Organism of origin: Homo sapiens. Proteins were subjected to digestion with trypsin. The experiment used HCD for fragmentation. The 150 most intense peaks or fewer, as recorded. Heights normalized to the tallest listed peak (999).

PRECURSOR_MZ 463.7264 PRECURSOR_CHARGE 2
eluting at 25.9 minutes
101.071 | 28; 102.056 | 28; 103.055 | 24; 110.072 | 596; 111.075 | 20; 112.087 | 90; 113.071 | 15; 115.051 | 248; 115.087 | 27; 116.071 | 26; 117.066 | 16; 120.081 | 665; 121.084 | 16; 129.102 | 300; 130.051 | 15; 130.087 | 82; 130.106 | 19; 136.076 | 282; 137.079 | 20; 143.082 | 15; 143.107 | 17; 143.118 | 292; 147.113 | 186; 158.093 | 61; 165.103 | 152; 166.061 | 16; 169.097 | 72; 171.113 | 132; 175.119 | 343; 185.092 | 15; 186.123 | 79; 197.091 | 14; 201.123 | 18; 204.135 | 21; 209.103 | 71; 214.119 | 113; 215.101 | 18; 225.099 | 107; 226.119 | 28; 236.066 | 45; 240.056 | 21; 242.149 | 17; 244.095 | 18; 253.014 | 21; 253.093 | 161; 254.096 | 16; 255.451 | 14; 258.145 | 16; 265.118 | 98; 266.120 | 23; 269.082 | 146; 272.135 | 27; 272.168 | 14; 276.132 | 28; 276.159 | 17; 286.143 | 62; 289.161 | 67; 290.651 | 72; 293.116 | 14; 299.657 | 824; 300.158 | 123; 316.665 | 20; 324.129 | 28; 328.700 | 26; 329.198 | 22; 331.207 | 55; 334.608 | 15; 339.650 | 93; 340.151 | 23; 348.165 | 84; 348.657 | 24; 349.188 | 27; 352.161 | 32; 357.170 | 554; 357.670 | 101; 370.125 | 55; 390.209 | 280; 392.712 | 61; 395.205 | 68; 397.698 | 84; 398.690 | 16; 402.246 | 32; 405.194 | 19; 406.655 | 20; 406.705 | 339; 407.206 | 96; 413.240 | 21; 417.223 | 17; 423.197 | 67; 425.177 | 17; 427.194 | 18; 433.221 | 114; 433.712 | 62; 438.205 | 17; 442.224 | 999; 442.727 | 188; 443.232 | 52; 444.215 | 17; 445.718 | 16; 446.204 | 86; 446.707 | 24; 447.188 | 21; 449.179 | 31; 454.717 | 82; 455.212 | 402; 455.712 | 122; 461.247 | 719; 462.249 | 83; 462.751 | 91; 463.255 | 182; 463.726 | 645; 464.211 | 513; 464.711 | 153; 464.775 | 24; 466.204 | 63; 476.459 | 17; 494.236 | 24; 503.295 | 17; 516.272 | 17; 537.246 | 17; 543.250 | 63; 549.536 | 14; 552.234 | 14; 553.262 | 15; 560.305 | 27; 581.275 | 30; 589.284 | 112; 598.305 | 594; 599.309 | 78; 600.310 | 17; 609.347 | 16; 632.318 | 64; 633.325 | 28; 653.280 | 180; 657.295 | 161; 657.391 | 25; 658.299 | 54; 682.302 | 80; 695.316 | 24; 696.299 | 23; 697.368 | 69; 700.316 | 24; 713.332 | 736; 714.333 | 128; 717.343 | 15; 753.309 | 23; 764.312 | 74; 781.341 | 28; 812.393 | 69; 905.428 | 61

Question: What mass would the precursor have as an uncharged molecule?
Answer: Using (m/z − 1.00728) × 2, the mass is 925.438 Da.

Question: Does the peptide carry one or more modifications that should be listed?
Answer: Yes, the peptide bears carbamylation on the N-terminus.

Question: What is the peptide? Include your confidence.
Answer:
#1 [Carbamyl]-AVDHATNR (near certain)

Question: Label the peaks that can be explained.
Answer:
ion	m/z
immonium H	110.072
immonium H 13C	111.075
immonium R-NH3	112.087
b_1	115.051
y_1-NH3	158.093
y_1	175.119
a_2	186.123
int. HA	209.103
b_2	214.119
int. VD	215.101
int. DH-CO	225.099
int. DH	253.093
int. DH 13C	254.096
y_2-NH3	272.135
y_2	289.161
y_5-H2O 2+	290.651
y_5 2+	299.657
y_5 2+ 13C	300.158
int. DHA	324.129
y_6-H2O 2+	348.165
y_6-NH3 2+	348.657
int. VDH	352.161
y_6 2+	357.170
y_6 2+ 13C	357.670
y_3	390.209
y_7-H2O 2+	397.698
y_7 2+	406.705
y_7 2+ 13C	407.206
int. VDHA	423.197
int. DHAT	425.177
y_4-NH3	444.215
p-H2O 2+	454.717
p-NH3 2+	455.212
p-NH3 2+ 13C	455.712
y_4	461.247
y_4 13C	462.249
p 2+	463.726
b_4	466.204
b_5	537.246
y_5-NH3	581.275
y_5	598.305
y_5 13C	599.309
y_5 13C2	600.310
y_6-H2O	695.316
y_6-NH3	696.299
y_6	713.332
y_6 13C	714.333
y_7	812.393